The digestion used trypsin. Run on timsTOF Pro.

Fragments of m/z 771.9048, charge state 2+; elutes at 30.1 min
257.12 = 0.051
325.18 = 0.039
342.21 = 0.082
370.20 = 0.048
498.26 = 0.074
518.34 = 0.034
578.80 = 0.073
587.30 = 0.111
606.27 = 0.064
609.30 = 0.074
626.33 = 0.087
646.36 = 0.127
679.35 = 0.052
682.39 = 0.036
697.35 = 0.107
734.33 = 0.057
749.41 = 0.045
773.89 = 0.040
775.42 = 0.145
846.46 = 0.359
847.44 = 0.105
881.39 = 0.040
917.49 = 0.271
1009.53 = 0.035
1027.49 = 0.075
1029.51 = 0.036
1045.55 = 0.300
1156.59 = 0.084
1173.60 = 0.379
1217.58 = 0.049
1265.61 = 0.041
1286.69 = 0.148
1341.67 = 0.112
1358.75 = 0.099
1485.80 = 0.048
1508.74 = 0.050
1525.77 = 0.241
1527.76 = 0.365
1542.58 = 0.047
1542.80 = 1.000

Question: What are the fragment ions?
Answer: 775.42 (y7) | 846.46 (y8 +A) | 917.49 (y9 +A) | 1045.55 (y10 +Q) | 1173.60 (y11 +Q) | 587.30 (y11++) | 1286.69 (y12 +I) | 1485.80 (y14 +QA) | 257.12 (b3 +GQA) | 370.20 (b4 +I) | 498.26 (b5 +Q) | 626.33 (b6 +Q) | 1156.59 (y11-NH3) | 578.80 (y11-NH3++) | 609.30 (b6-NH3) | 679.35 (b7-H2O) | 1265.61 (b13-H2O) | 342.21 (a4) | 1542.80 (parent)

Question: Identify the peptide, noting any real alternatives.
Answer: GQAIQQAAEEVASLK (very strong)

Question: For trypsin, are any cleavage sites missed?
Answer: No missed sites.

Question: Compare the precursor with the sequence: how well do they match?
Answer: Calculated m/z: 771.9097; error: -6.4 ppm.

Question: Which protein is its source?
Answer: fumarate hydratase (PDIGIT_LOCUS1546, A0A9W4U513), residues 147 to 161.

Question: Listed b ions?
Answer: b3, b4, b5 and b6.